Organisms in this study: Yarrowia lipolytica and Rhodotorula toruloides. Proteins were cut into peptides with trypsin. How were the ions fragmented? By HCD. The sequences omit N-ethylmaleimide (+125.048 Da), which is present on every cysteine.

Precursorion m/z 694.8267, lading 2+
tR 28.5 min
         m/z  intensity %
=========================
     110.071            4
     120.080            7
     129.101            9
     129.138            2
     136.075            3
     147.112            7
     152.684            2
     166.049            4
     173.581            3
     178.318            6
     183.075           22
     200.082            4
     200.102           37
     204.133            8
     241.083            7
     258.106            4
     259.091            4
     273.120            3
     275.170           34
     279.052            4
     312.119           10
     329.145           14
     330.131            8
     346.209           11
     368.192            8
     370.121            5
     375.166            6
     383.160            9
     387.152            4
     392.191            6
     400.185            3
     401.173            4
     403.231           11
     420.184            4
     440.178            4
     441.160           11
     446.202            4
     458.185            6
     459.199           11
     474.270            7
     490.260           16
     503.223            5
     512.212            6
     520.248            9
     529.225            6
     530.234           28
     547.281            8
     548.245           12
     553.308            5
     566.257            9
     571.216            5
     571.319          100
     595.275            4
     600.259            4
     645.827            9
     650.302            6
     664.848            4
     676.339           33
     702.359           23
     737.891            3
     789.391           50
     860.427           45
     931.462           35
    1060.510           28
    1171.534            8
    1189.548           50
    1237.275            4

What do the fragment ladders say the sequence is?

The neutral mass is 1387.639 Da for the 2+ precursor at m/z 694.8267.

Reading the y ions from the C-terminus, with water plus a proton (19.018) as the start:
y1 147.112: +128.094 = K
y2 204.133: +57.021 = G
y? 474.270: +270.137 = a gap consistent with N + R
y? 571.319: +97.049 = P
y? 702.359: +131.040 = M
y? 789.391: +87.032 = S
y? 860.427: +71.036 = A
y? 931.462: +71.035 = A
y? 1060.510: +129.048 = E
y? 1189.548: +129.038 = E
End of the y ladder to MH+: 199.10 = a gap consistent with A + Q

b series (read from the N-terminus; start 1.007, a proton):
b2 200.102: +199.095 = a gap consistent with A + Q
b3 329.145: +129.043 = E
b4 458.185: +129.040 = E
b5 529.225: +71.040 = A
b6 600.259: +71.034 = A

These steps get as far as {199.095}EEAASMP{270.137}GK, leaving the gaps open.

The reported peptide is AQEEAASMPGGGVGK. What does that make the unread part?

199.095 Da is AQ, whose residues add up to 199.096.
270.137 Da is GGGV, whose residues add up to 270.133.
Total: 1387.640 Da calculated, 1387.639 Da from the precursor.

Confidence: confident, 99%
Fragment ions: 571.32: y7, 789.39: y9, 1189.55: y13, 860.43: y10, 200.10: b2, 931.46: y11, 1060.51: y12, 702.36: y8, 183.08: b2-NH3, 329.15: b3, 441.16: b4-NH3, 312.12: b3-NH3, 129.10: y1-H2O, 330.13: internal EEA, 1171.53: y13-H2O, 204.13: y2, 368.19: internal PGGGV, 147.11: y1, 241.08: internal EE-H2O, 474.27: y6, 458.19: b4, 650.30: y14-H2O^2, 529.23: b5, 595.28: y13^2, 258.11: internal QE, 440.18: b4-H2O, 259.09: internal EE, 600.26: b6, 387.15: internal QEE